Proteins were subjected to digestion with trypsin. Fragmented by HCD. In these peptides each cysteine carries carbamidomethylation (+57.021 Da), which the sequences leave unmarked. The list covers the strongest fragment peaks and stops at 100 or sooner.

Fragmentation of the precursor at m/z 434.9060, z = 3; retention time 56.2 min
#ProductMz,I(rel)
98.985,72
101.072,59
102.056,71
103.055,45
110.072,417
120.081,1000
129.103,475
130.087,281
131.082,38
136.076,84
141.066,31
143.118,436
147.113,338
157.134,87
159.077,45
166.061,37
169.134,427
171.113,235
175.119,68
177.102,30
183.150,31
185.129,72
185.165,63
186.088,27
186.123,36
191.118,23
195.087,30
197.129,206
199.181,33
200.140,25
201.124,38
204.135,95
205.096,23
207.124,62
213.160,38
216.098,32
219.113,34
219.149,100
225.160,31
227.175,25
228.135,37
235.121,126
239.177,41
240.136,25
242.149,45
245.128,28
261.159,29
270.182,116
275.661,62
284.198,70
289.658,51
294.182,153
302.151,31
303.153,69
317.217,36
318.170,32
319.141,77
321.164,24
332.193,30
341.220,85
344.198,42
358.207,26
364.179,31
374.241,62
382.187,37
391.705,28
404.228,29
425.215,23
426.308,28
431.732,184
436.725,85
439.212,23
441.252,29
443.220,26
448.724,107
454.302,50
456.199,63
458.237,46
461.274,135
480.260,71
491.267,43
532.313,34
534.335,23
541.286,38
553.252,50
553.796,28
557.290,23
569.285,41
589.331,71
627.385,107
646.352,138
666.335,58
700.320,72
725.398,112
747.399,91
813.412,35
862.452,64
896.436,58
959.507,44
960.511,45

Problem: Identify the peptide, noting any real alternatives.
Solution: PVFPHGFNIFK (prob. 99%)

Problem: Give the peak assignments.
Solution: 147.11 [y1] | 294.18 [y2] | 204.14 [y3^2+] | 261.16 [y4^2+] | 725.40 [y6] | 862.45 [y7] | 431.73 [y7^2+] | 959.51 [y8] | 480.26 [y8^2+] | 553.80 [y9^2+] | 197.13 [b2] | 344.20 [b3] | 441.25 [b4] | 289.66 [b5^2+] | 318.17 [b6^2+] | 391.71 [b7^2+] | 896.44 [b8] | 448.72 [b8^2+] | 129.10 [y1-18] | 130.09 [y1-17] | 169.13 [a2] | 177.10 [int GF-28] | 195.09 [int HG] | 200.14 [int NI-28] | 205.10 [int GF] | 207.12 [int PH-28] | 228.14 [int NI] | 235.12 [int PH] | 245.13 [int FP] | 319.14 [int GFN] | 382.19 [int FPH] | 439.21 [int FPHG] | 456.20 [int HGFN] | 553.25 [int PHGFN] | 666.34 [int PHGFNI] | 110.07 [imm. H] | 120.08 [imm. F] | 960.51 [y8 13C]

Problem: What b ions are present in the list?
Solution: b2, b3, b4, b5, b6, b7 and b8.

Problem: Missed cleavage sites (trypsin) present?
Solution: Missed cleavages: none.